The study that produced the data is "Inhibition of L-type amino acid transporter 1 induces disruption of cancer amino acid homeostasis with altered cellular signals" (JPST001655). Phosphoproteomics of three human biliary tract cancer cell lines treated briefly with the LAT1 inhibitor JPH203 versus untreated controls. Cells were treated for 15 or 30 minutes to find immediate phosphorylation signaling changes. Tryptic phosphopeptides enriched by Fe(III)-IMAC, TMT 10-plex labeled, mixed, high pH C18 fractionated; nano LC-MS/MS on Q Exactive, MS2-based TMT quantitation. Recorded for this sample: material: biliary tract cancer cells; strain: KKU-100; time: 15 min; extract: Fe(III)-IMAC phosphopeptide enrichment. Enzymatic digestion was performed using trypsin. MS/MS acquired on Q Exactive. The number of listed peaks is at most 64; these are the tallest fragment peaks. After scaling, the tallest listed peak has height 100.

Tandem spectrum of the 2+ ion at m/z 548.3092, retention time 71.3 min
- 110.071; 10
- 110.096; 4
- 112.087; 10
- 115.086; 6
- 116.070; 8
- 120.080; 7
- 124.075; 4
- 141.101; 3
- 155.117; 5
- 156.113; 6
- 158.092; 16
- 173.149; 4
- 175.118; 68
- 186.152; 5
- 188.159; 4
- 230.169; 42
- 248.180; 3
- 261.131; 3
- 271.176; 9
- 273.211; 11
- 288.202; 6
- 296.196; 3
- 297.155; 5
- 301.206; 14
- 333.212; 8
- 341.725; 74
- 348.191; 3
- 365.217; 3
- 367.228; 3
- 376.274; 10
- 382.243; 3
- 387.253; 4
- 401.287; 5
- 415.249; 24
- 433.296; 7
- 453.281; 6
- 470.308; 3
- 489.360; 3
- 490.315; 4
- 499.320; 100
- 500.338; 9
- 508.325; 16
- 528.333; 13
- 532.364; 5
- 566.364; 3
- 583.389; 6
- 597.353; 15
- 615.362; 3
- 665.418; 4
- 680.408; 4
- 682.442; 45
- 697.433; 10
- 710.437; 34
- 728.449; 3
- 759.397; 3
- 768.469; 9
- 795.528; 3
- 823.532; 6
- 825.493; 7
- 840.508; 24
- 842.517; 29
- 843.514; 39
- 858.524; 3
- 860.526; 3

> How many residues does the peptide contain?
7 residues long.

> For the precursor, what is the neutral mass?
Subtract 1.00728 from the m/z and multiply the result by 2: 1094.604 Da.

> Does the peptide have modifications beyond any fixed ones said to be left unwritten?
The answer is yes: a TMT 6/10/11-plex tag on the N-terminus and phosphorylation on S4.

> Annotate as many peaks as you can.
ion	m/z
y1 +R	175.118
y2 +L	288.202
y3 +L	401.287
b1 +[TMT6plex]-A	301.206
b2 +N	415.249
b3 +L	528.333
y1-NH3	158.092
y2-NH3	271.176
y4-H3PO4	470.308
y5-H3PO4	583.389
y6-H3PO4	697.433
b4-H3PO4	597.353
b5-H3PO4	710.437
a1	273.211
a2	387.253
a3	500.338
p-H3PO4++	499.320
imm(R-NH3)	112.087
intact tag	230.169

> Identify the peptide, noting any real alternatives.
[TMT6plex]-ANLS[Phospho]LLR [0.99]

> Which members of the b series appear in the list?
b1, b2 and b3.

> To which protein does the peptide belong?
Splicing factor, proline- and glutamine-rich (SFPQ, P23246), residues 280 to 286.

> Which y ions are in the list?
y1, y2 and y3.